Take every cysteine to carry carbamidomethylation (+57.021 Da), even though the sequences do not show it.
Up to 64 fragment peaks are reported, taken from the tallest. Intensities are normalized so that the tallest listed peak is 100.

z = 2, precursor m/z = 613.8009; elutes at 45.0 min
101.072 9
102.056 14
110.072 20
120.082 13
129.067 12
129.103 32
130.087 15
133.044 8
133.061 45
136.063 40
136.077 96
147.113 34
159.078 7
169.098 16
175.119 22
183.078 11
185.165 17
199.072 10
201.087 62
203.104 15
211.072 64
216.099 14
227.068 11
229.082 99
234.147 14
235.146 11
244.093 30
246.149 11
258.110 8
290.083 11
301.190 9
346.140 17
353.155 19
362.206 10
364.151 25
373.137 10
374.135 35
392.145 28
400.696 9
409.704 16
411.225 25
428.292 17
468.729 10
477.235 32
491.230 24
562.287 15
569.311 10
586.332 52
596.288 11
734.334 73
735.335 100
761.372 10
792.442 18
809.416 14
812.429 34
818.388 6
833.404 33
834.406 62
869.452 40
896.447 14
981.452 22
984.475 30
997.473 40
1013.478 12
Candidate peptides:
1. TNHIGHTGYLN (confidence 0.60)
Precursor neutral mass: 1225.587 Da
Peak labels: 136.08 is imm(Y); 133.06 is y1; 491.23 is b9++; 981.45 is b9; 110.07 is imm(H); 353.16 is b3; 409.70 is b8++; 216.10 is b2; 246.15 is y2; 199.07 is b2-NH3; 761.37 is b7; 400.70 is b8-H2O++; 818.39 is b8

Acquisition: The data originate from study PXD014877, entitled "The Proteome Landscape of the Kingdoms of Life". Recorded for this sample: organism: Gallus gallus; fraction: high-pH fraction 7. Proteolysis: trypsin. Run on Q Exactive, fragmented with HCD.